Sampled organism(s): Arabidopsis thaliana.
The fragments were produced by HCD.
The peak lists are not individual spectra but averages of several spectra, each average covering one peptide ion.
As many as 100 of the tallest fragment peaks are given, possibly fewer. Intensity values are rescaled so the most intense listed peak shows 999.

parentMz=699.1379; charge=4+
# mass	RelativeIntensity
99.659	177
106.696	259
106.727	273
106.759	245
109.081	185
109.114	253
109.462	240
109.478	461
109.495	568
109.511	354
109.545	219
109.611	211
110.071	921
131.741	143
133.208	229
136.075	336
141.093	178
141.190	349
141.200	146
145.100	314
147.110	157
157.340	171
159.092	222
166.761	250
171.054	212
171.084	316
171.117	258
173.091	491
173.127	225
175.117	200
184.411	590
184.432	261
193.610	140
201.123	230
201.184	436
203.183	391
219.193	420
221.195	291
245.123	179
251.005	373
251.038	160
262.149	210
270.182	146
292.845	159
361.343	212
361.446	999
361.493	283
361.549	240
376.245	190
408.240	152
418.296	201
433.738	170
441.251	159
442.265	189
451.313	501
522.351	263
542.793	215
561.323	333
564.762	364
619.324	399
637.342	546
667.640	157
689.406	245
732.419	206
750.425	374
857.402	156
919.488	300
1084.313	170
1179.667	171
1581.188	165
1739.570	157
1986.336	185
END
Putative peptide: [+304.2054]-GTSSILSEVFLHSLVTEQSLVSR (0.90)
Elemental formula: C116[13C]7H205N32[15N]O40 | Explained intensity: 18% | Organism: Arabidopsis thaliana
Assigned peaks: 110.07 -> immonium H, 175.12 -> y1, 245.12 -> y2-NH3, 262.15 -> y2, 561.32 -> y5, 619.32 -> b4-H2O, 637.34 -> b4, 732.42 -> b5-H2O, 750.43 -> b5, 919.49 -> y8